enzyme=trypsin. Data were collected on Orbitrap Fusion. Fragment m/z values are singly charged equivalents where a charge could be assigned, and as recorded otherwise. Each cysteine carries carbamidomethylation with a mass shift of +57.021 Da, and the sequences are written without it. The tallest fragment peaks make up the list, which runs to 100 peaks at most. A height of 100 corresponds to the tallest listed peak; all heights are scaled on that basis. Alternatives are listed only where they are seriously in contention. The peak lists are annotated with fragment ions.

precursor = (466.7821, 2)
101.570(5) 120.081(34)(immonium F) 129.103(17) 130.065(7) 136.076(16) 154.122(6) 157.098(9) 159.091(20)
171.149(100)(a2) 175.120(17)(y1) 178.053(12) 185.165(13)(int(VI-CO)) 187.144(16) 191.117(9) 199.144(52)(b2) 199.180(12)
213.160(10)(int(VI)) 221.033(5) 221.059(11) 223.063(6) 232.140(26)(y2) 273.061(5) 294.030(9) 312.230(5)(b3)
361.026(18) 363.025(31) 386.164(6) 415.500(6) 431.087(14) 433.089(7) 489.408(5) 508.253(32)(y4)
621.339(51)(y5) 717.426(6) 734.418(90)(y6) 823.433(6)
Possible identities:
1. VVILFEGR (99%)
PTMs: none
Formula: C44H73N11O11
Error: +0.6 ppm
Bond coverage: 5 of 7
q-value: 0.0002
Order not shown by the fragments: F5-E6